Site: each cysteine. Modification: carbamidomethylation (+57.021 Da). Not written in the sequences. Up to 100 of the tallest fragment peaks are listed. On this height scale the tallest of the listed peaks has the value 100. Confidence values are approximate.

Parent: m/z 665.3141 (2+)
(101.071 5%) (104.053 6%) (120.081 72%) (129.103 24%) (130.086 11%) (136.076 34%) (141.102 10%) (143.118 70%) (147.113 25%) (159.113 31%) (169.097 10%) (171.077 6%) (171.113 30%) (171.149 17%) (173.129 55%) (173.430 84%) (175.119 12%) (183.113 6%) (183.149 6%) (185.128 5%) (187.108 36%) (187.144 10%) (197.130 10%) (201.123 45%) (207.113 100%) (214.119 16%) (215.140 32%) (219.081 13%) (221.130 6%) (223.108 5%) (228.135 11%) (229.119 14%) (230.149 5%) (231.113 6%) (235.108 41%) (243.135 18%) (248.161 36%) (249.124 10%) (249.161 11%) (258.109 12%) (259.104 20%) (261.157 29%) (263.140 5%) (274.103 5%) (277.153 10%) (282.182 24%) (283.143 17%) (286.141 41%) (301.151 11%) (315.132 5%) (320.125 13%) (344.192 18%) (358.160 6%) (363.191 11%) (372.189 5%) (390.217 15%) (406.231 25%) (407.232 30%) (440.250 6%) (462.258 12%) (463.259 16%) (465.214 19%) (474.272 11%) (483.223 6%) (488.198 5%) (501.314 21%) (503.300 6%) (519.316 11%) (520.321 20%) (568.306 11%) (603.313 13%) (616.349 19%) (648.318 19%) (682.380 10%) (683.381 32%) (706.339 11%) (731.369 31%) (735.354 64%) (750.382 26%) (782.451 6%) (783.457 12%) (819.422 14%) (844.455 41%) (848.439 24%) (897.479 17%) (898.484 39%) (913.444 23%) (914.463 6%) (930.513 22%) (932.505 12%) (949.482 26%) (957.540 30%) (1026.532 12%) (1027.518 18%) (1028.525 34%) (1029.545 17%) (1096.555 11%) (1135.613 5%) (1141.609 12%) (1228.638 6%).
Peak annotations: y1 +K 147.113, y3 +GG 261.157, y5 +NV 474.272, y6 +E 603.313, y7 +F 750.382, y8 +Y 913.444, b2 +GI 171.113, b3 +D 286.141, y1-18 129.103, y1-17 130.086, y2-17 187.108, a2 143.118, int. VGG 214.119, imm M 104.053, imm F 120.081, imm Y 136.076
Best candidate: GIDMYFENVGGK
P(correct): 0.99
Modified residues: none; Calculated mass: 1328.6071 Da; Intensity explained: 23%; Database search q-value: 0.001; Measured neutral mass: 1328.614 Da
Apparently also in the isolation window: SFFTISGEVDTK, charge 2, m/z 665.83; its peaks: b2 235.108, y2 248.161, y3 363.191, y4 462.258, b4 483.223, y6 648.318, y7 735.354, y8 848.439, y9 949.482, y10 1096.555

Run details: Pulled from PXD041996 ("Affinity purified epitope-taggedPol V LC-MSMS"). The sample under study is from Arabidopsis thaliana. Recorded for this sample: strain: T87 cell line; material: cultured cells; genotype: stably expressing 3xFLAG-10xHis-NRPE1 and GFP; extract: anti-FLAG affinity purified Pol V complex; medium: JPL3 medium. Proteins were digested with trypsin. MS/MS on Q Exactive, fragmentation by HCD.